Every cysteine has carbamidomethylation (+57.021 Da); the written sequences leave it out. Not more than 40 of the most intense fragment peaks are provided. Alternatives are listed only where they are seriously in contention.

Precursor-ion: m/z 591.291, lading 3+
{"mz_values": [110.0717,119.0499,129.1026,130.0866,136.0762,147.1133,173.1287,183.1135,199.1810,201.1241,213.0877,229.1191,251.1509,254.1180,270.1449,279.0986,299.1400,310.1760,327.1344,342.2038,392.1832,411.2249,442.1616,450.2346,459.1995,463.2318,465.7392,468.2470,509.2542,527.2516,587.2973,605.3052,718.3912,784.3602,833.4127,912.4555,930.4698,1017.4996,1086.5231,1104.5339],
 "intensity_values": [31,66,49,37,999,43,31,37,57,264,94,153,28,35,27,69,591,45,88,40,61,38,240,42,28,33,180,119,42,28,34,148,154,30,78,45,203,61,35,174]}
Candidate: YYDLISSPDIHGTYK 99%
Modifications: none
Elemental formula: C82H118N18O26
Calculated monoisotopic mass: 1770.8465 Da
Cleavages seen: 12 of 14
Precursor neutral mass: 1770.851 Da
Peaks accounted for:
* 147.1133 = y1
* 310.1760 = y2
* 411.2249 = y3
* 468.2470 = y4
* 605.3052 = y5
* 718.3912 = y6
* 833.4127 = y7
* 930.4698 = y8
* 465.7392 = y8 2+
* 1017.4996 = y9
* 509.2542 = y9 2+
* 1104.5339 = y10
* 327.1344 = b2
* 442.1616 = b3
* 129.1026 = y1-H2O
* 130.0866 = y1-NH3
* 450.2346 = y4-H2O
* 587.2973 = y5-H2O
* 912.4555 = y8-H2O
* 1086.5231 = y10-H2O
* 299.1400 = a2
* 173.1287 = internal IS-CO
* 183.1135 = internal IS-H2O
* 201.1241 = internal IS
* 213.0877 = internal PD
* 229.1191 = internal DL
* 251.1509 = internal IH
* 279.0986 = internal YD
* 342.2038 = internal DLI
* 392.1832 = internal YDL
* 459.1995 = internal HGTY
* 463.2318 = internal PDIH
* 110.0717 = immonium H
* 136.0762 = immonium Y

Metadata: Taxonomy: Homo sapiens. Fragmentation method: HCD.